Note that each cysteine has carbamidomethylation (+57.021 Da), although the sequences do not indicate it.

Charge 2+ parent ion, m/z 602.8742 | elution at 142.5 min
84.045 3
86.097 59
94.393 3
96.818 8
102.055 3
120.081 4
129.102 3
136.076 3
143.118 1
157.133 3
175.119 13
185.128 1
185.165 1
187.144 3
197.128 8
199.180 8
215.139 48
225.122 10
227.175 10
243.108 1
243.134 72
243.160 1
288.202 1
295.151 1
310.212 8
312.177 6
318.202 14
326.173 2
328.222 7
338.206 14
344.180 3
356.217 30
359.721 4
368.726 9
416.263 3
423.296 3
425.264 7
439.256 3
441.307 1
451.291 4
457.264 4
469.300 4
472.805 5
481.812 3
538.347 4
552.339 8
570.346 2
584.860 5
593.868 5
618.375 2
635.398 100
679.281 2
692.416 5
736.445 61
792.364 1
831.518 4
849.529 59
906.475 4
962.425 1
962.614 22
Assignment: ELILTPIIHR
Probability correct: 99%
Chemical formula: C56H97N15O14
Monoisotopic mass: 1203.7339 Da
Bonds covered: 8 of 9
Neutral mass: 1203.734 Da
Residues whose order the peaks leave open: E1-L2
What each peak is: immonium E-H2O 84.045, immonium L/I 86.097, a1 102.055, y1 175.119, int. LI-CO 199.180, a2 215.139, b2-H2O 225.122, int. LI 227.175, b2 243.134, y2-NH3 295.151, y2 312.177, y5²⁺ 318.202, a3 328.222, b3-H2O 338.206, b3 356.217, y6-H2O²⁺ 359.721, y6²⁺ 368.726, y7-H2O²⁺ 416.263, y3 425.264, a4 441.307, b4-H2O 451.291, b4 469.300, y8-H2O²⁺ 472.805, y8²⁺ 481.812, y4 538.347, b5-H2O 552.339, b5 570.346, p-H2O²⁺ 593.868, y5-NH3 618.375, y5 635.398, y6 736.445, y7-H2O 831.518, y7 849.529, y8 962.614

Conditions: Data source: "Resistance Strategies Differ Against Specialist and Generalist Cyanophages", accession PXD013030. Recorded for this sample: organism: Synechococcus; treatment: cyanophage infection. Digestion: trypsin. Data were collected with HCD fragmentation on Q Exactive.